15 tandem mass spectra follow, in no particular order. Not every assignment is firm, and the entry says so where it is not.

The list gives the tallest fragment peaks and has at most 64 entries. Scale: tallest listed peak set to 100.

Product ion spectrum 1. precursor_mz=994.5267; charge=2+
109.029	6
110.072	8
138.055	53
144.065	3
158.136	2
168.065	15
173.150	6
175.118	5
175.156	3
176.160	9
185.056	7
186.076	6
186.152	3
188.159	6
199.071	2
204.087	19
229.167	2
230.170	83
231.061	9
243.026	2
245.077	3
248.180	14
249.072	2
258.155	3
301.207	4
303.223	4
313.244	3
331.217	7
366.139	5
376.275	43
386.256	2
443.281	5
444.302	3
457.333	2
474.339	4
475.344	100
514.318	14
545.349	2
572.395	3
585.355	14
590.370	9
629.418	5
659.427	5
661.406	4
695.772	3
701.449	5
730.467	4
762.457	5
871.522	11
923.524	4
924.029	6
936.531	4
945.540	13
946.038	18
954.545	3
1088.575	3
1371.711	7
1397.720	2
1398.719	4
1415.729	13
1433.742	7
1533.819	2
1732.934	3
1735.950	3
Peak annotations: 376.275 (y1 +K(+229.16)); 475.344 (y2 +V); 590.370 (y3 +D); 661.406 (y4 +A); 762.457 (y5 +T); 331.217 (b1 +(+229.16)-T); 444.302 (b2 +L); 545.349 (b3 +T); 701.449 (b4 +R); 457.333 (y2-H2O); 1088.575 (y8-H3PO4); 871.522 (b6-H3PO4); 1415.729 (b11-H3PO4); 303.223 (a1); 945.540 (precursor-H3PO4 2+); 230.170 (whole tag); 946.038 (precursor-H3PO4 2+ M+1)
Peptide: (+229.16)-TLTRTS(+79.97)QETADVK(+229.16) (strong) or (+229.16)-TLTRT(+79.97)SQETADVK(+229.16) (very weak)
Too few site-determining ions to place the modification firmly.
Molecular formula: C75[13C]8H145N20[15N]2O31P
Calculated monoisotopic mass: 1987.0393 Da
Mass error: -0.2 ppm

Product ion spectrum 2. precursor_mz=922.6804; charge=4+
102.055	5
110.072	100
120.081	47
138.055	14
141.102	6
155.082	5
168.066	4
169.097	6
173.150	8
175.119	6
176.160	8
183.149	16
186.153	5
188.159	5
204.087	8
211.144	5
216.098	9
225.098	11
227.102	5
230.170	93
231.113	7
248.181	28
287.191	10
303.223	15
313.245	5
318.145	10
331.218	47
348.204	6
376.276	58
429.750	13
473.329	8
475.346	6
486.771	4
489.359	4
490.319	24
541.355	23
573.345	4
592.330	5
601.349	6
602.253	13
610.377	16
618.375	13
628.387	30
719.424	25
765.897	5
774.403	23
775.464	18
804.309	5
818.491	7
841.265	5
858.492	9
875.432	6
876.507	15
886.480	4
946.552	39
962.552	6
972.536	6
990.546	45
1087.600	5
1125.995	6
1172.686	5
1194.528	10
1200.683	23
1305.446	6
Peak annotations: -
Peptide: not identified

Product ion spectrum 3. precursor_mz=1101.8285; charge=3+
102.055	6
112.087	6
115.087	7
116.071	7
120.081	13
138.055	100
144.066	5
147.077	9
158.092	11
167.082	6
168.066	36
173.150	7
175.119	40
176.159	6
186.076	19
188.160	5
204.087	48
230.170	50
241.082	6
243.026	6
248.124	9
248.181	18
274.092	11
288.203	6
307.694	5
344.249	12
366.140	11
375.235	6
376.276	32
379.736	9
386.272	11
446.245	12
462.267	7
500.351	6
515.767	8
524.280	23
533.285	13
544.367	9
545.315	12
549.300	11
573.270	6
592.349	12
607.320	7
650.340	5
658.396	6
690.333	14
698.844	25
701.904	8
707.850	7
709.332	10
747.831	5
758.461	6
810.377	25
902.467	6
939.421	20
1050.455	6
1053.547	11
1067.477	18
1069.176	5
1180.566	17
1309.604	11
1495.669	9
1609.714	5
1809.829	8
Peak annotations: 175.119 (y1 +R); 288.203 (y2 +L); 375.235 (y3 +S); 462.267 (y4 +S); 549.300 (y5 +S); 709.332 (y6 +C(+57.02)); 810.377 (y7 +T); 939.421 (y8 +E); 1067.477 (y9 +Q); 1180.566 (y10 +L); 1309.604 (y11 +E); 1495.669 (y13 +GE); 1609.714 (y14 +N); 1809.829 (y16 +LS); 386.272 (b1 +(+229.16)-R); 573.270 (b7 2+); 747.831 (b10 2+ +FSD); 158.092 (y1-NH3); 1050.455 (y9-NH3); 758.461 (b4-H3PO4); 379.736 (b4-H3PO4 2+); 524.280 (b7-H3PO4 2+); 698.844 (b10-H3PO4 2+); 1069.176 (precursor-H3PO4 3+); 102.055 (E immonium); 112.087 (R-NH3 immonium); 120.081 (F immonium); 230.170 (whole tag)
Peptide: (+229.16)-RRFS(+79.97)SSDFSDLSNGEELQETC(+57.02)SSSLR (strong) or (+229.16)-RRFSSS(+79.97)DFSDLSNGEELQETC(+57.02)SSSLR (very weak)
Too few site-determining ions to place the modification firmly.
Molecular formula: C129[13C]4H213N39[15N]O54PS
Calculated monoisotopic mass: 3302.4714 Da
Mass error: -2.3 ppm

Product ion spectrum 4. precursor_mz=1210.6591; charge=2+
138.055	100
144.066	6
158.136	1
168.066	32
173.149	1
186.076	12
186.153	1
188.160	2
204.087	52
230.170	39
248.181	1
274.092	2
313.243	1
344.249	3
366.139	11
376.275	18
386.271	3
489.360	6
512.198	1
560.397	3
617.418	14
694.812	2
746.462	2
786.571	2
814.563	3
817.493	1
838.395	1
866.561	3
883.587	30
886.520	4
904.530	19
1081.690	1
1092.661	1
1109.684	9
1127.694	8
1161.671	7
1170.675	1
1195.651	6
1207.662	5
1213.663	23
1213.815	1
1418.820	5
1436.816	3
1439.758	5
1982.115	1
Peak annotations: 376.275 (y1 +K(+229.16)); 489.360 (y2 +L); 560.397 (y3 +A); 617.418 (y4 +G); 746.462 (y5 +E); 817.493 (y6 +A); 904.530 (y7 +S); 1213.663 (y10 +PPD); 1439.758 (y12 +PE); 386.271 (b1 +(+229.16)-R); 814.563 (b3 +K(+229.16)A); 1207.662 (b6 +S(+79.97)PE); 886.520 (y7-H2O); 1195.651 (y10-H2O); 883.587 (b4-H3PO4); 1109.684 (b6-H3PO4); 1418.820 (b9-H3PO4); 786.571 (a3); 1161.671 (precursor-H3PO4 2+); 230.170 (whole tag)
Peptide: (+229.16)-RK(+229.16)AS(+79.97)PEPPDSAEGALK(+229.16) (very strong)
Molecular formula: C94[13C]12H178N24[15N]3O34P
Calculated monoisotopic mass: 2419.3081 Da
Mass error: -1.8 ppm

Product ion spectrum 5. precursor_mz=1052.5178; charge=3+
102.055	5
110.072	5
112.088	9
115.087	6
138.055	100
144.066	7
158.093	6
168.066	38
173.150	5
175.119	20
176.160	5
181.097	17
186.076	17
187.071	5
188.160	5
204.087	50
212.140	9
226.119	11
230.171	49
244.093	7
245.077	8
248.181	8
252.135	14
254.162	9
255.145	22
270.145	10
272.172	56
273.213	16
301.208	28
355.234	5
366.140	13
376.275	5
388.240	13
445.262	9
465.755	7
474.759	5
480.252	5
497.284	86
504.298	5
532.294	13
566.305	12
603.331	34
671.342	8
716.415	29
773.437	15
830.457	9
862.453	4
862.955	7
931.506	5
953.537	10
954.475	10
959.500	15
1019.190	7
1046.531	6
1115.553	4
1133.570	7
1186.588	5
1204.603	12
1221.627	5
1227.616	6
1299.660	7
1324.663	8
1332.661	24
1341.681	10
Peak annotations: -
Peptide: none found

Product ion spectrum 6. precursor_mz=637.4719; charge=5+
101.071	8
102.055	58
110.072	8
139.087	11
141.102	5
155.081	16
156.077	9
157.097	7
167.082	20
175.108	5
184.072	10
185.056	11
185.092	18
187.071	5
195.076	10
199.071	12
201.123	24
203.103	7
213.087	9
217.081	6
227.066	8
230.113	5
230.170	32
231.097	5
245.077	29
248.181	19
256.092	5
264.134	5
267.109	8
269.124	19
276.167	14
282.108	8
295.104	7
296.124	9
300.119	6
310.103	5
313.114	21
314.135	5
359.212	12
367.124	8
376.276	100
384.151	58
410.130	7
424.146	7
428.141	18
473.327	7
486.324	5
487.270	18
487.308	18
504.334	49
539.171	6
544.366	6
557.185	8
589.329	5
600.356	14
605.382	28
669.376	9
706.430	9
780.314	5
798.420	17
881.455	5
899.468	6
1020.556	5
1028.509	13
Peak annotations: -
Peptide: unassigned

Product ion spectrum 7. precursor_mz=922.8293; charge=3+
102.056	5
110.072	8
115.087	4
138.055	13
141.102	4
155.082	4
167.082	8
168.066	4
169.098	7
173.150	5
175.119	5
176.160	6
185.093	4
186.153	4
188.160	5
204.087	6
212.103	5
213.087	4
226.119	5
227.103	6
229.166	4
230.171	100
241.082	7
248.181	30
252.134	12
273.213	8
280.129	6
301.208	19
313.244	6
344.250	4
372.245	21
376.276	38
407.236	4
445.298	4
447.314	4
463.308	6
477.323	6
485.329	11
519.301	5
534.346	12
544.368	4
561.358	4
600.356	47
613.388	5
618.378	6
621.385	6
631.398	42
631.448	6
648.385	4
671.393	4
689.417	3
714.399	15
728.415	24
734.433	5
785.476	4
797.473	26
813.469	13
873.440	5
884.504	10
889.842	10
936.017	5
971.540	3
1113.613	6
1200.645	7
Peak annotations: -
Peptide: unassigned

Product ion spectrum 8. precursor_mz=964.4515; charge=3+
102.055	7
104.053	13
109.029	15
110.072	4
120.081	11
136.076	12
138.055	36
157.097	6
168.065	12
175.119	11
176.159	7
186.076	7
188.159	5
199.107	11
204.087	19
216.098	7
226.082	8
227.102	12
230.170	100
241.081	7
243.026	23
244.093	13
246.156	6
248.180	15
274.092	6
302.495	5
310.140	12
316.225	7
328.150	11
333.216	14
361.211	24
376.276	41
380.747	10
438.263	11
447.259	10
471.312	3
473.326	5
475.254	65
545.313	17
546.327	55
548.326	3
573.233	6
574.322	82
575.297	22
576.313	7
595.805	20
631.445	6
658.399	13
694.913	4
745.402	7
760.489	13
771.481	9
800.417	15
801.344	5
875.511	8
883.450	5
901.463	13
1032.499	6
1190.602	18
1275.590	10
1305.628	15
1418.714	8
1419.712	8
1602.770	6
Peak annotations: 376.276 (y1 +K(+229.16)); 631.445 (y3 +VR); 316.225 (y3 2+); 760.489 (y4 +E); 380.747 (y4 2+); 875.511 (y5 +D); 438.263 (y5 2+); 361.211 (b1 +(+229.16)-M); 475.254 (b2 +N); 574.322 (b3 +V); 800.417 (b5 +PE); 901.463 (b6 +T); 1032.499 (b7 +M); 1275.590 (b9 +NE); 1602.770 (b12 +VLD); 1190.602 (y8-H3PO4); 595.805 (y8-H3PO4 2+); 1305.628 (y9-H3PO4); 1418.714 (y10-H3PO4); 883.450 (b6-H2O); 333.216 (a1); 447.259 (a2); 546.327 (a3); 199.107 (internal PE-CO); 216.098 (internal NE-CO); 226.082 (internal NE-H2O); 227.102 (internal PE); 244.093 (internal NE); 310.140 (internal PET-H2O); 328.150 (internal PET); 573.233 (internal PETMN); 102.055 (E immonium); 104.053 (M immonium); 230.170 (whole tag); 1419.712 (y10-H3PO4 M+1)
Peptide: (+229.16)-MNVPETMNEVLDMS(+79.97)DDEVRK(+229.16) as its M+1 isotope (very strong)
Molecular formula: C111[13C]8H199N28[15N]2O44PS3
Calculated monoisotopic mass: 2889.3365 Da

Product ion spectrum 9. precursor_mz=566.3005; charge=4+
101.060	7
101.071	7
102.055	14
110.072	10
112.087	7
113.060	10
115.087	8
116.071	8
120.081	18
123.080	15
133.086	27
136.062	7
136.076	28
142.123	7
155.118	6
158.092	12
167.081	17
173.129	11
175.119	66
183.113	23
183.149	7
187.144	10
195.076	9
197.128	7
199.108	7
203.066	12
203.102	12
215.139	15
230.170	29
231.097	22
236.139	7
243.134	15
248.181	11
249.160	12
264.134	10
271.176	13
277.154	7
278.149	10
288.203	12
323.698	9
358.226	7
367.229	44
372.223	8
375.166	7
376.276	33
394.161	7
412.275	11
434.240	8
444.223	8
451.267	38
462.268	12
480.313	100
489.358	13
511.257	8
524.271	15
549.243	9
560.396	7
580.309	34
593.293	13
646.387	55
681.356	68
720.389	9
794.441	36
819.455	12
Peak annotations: -
Peptide: unknown

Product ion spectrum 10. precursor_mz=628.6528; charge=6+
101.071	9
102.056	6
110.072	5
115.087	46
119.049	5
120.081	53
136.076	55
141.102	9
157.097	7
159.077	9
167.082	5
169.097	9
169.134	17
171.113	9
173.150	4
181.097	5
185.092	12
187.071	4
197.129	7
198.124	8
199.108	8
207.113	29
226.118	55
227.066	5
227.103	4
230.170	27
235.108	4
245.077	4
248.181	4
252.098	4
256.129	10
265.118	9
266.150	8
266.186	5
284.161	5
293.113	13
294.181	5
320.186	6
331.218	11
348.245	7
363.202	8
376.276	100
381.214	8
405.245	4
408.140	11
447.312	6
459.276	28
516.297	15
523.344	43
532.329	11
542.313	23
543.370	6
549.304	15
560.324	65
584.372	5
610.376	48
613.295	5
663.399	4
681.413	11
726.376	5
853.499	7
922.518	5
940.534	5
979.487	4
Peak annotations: -
Peptide: unidentified

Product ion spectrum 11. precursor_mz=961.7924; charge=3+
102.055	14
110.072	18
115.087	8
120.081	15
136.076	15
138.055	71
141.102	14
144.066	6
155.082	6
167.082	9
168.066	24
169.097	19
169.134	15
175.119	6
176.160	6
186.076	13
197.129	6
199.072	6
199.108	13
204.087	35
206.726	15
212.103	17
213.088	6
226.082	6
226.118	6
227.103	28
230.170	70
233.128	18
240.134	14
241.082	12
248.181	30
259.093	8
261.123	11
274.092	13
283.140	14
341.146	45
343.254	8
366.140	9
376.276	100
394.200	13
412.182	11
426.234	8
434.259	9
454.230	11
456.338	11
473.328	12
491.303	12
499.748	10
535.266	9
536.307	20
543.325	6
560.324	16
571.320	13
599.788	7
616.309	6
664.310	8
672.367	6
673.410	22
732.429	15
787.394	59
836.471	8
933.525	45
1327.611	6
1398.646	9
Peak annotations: -
Peptide: none found

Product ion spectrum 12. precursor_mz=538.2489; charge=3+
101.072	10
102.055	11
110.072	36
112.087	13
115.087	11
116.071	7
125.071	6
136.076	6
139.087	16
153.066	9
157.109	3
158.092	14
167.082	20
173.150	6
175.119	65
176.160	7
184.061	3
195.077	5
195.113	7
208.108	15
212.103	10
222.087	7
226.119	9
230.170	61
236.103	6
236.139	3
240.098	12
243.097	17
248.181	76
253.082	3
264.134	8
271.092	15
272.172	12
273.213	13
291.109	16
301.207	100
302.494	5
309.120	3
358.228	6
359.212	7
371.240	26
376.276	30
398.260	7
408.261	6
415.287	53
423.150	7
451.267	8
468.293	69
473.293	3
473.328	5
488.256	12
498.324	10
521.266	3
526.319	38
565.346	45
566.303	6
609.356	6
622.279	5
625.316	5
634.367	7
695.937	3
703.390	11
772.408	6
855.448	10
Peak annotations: 175.119 (y1 +R); 371.240 (y3 +PV); 468.293 (y4 +P); 565.346 (y5 +P); 301.207 (b1 +(+229.16)-A); 398.260 (b2 +P); 526.319 (b3 +Q); 157.109 (y1-H2O); 158.092 (y1-NH3); 451.267 (y4-NH3); 634.367 (y6-H3PO4); 609.356 (b4-H2O); 273.213 (a1); 498.324 (a3); 101.072 (Q immonium); 112.087 (R-NH3 immonium); 230.170 (whole tag)
Peptide: (+229.16)-APQTS(+79.97)SS(+79.97)PPPVR (weak) or (+229.16)-APQTSS(+79.97)S(+79.97)PPPVR (very weak) or (+229.16)-APQT(+79.97)SSS(+79.97)PPPVR (very weak)
Too few site-determining ions to place the modification firmly.

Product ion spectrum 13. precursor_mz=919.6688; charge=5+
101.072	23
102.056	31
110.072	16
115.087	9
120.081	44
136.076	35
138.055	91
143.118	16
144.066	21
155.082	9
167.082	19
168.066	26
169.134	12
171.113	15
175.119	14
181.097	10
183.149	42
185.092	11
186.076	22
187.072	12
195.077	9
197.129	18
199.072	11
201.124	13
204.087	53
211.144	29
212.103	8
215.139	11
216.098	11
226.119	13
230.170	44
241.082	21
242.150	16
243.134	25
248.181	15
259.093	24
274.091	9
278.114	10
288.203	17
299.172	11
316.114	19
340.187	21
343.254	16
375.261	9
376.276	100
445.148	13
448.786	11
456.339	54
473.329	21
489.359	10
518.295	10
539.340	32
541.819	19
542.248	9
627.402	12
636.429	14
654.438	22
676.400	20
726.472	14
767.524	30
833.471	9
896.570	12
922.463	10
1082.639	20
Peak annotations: -
Peptide: unknown

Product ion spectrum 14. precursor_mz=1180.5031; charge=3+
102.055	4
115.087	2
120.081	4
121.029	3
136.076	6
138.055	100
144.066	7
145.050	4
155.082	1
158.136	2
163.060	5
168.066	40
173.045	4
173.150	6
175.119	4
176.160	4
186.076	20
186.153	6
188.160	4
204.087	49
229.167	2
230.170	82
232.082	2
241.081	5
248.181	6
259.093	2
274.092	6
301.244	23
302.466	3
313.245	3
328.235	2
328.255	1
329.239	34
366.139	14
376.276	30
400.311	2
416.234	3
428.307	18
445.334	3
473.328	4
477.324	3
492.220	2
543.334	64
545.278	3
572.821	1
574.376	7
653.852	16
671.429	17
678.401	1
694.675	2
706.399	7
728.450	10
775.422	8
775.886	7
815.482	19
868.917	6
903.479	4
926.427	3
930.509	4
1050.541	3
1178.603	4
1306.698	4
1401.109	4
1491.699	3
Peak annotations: 376.276 (y1 +K(+229.16)); 477.324 (y2 +T); 574.376 (y3 +P); 671.429 (y4 +P); 728.450 (y5 +G); 815.482 (y6 +S); 930.509 (y7 +D); 1306.698 (y10 +YGR); 653.852 (y10 2+); 775.886 (y12 2+ +ED); 868.917 (y14 2+ +AD); 926.427 (y15 2+ +D); 329.239 (b1 +(+229.16)-V); 428.307 (b2 +V); 543.334 (b3 +D); 706.399 (b4 +Y); 775.422 (b5-H3PO4); 903.479 (b6-H3PO4); 1050.541 (b7-H3PO4); 1178.603 (b8-H3PO4); 301.244 (a1); 400.311 (a2); 678.401 (a4); 155.082 (internal GP); 492.220 (internal DYGR); 102.055 (E immonium); 120.081 (F immonium); 136.076 (Y immonium); 230.170 (whole tag)
Peptide: (+229.16)-VVDYS(+79.97)QFQES(+79.97)DDADEDYGRDSGPPTK(+229.16) as its M+1 isotope (very strong)
Molecular formula: C139[13C]8H220N34[15N]2O61P2
Calculated monoisotopic mass: 3537.4904 Da

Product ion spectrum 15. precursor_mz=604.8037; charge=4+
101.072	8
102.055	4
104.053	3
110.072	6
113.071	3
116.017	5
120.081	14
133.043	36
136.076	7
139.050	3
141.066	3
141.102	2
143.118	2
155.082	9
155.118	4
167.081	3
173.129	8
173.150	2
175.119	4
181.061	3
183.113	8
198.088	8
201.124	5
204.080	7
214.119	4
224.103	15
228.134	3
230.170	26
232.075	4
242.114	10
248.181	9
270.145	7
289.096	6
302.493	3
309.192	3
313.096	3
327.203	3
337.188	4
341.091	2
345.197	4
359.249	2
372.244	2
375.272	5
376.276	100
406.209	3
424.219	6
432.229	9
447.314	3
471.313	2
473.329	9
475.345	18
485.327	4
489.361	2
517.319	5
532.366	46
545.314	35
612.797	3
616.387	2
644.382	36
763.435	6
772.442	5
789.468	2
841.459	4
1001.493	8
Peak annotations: 376.276 (y1 +K(+229.16)); 475.345 (y2 +V); 532.366 (y3 +G); 763.435 (y5 +C(+57.02)A); 345.197 (b1 +(+229.16)-D); 432.229 (b2 +S); 545.314 (b3 +L); 644.382 (b4 +V); 772.442 (b5 +Q); 359.249 (y1-NH3); 841.459 (b6-H3PO4); 1001.493 (b7-H3PO4); 517.319 (a3); 616.387 (a4); 155.082 (internal PG); 173.129 (internal SL-CO); 183.113 (internal SL-H2O); 201.124 (internal SL); 204.080 (internal C(+57.02)A-CO); 224.103 (internal PGS-H2O); 228.134 (internal VQ); 232.075 (internal C(+57.02)A); 242.114 (internal PGS); 289.096 (internal C(+57.02)AG); 101.072 (Q immonium); 133.043 (C(cam) immonium); 230.170 (whole tag)
Peptide: (+229.16)-DSLVQS(+79.97)C(+57.02)PGSLSLC(+57.02)AGVK(+229.16) (weak) or (+229.16)-DSLVQSC(+57.02)PGSLS(+79.97)LC(+57.02)AGVK(+229.16) (very weak) or (+229.16)-DSLVQSC(+57.02)PGS(+79.97)LSLC(+57.02)AGVK(+229.16) (very weak)
Too few site-determining ions to place the modification firmly.

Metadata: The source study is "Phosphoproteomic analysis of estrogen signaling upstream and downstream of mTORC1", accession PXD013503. Organism(s): Homo sapiens. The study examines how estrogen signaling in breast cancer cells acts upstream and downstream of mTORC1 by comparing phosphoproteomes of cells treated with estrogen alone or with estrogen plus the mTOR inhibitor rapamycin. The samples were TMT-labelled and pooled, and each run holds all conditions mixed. Instrument for these spectra: Q Exactive.